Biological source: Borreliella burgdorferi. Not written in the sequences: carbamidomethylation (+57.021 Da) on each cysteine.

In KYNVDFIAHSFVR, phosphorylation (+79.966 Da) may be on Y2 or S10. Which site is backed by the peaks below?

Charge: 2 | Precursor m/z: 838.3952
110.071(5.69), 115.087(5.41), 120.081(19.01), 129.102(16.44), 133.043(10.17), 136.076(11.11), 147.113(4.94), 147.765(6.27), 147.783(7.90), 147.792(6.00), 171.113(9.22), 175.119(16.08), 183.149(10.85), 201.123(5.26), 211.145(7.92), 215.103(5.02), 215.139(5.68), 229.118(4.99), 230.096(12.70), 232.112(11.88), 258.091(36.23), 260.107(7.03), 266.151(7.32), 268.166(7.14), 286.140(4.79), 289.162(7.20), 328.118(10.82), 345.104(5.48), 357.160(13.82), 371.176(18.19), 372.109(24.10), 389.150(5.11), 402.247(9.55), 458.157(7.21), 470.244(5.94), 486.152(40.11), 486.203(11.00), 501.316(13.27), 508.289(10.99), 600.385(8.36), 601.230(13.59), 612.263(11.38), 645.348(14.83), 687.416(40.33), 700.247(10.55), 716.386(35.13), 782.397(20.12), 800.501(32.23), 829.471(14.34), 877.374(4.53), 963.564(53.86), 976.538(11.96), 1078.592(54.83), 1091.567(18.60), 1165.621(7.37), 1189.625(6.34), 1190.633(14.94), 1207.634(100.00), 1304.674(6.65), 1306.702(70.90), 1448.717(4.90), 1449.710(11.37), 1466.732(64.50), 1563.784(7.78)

With the modification on Y2 there is a fit to y(6) at 716.386, y(9) at 1091.567 and y(10) at 1190.633; with it on S10 there is not. Modification site Y2, peptide KY(ph)NVDFIAHSFVR.

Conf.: firm
Assigned peaks: 110.071 -> imm H, 120.081 -> imm F, 136.076 -> imm Y, 175.119 -> y(1), 508.289 -> y(4), 645.348 -> y(5), 716.386 -> y(6), 829.471 -> y(7), 976.538 -> y(8), 1091.567 -> y(9), 1190.633 -> y(10), 1304.674 -> y(11)